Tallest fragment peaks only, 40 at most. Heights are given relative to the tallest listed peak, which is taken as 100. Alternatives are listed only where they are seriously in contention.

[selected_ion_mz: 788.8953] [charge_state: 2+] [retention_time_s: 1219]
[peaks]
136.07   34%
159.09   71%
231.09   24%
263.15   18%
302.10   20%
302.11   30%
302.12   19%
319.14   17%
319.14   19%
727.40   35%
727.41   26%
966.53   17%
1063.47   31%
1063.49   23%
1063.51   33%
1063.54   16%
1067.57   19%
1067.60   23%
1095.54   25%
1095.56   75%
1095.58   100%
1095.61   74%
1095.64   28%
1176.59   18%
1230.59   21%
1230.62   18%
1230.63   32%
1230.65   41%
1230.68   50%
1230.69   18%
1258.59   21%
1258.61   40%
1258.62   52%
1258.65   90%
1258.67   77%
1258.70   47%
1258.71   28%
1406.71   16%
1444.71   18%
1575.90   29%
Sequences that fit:
  AVTELGRPAAEYWN [very high]
PTMs: none | Elemental formula: C71H105N19O22 | Precursor mass error: +5.0 ppm | Backbone bonds with an ion: 8 of 13 | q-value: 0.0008 | Protein: HLA class II histocompatibility antigen, DP beta 1 chain (HLA-DPB1, P04440) | Location: 76-89 | Species: Homo sapiens | Residues the ladder does not order: A1-V2, T3-E4, G6-R7, P8-A10
What each peak is: 1095.58 b11; 1258.65 b12; 159.09 immonium W; 1230.65 a12; 136.07 immonium Y; 302.11 y2-NH3; 727.41 b7; 1063.49 y9; 1067.60 a11; 319.14 y2; 1176.59 y10; 1444.71 b13; 966.53 b10; 1406.71 y12

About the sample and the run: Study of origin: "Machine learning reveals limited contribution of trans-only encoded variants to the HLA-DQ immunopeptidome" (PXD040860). Sample species: Homo sapiens. No enzymatic digestion preceded the measurement of these peptides. Analysis was carried out on TripleTOF 5600.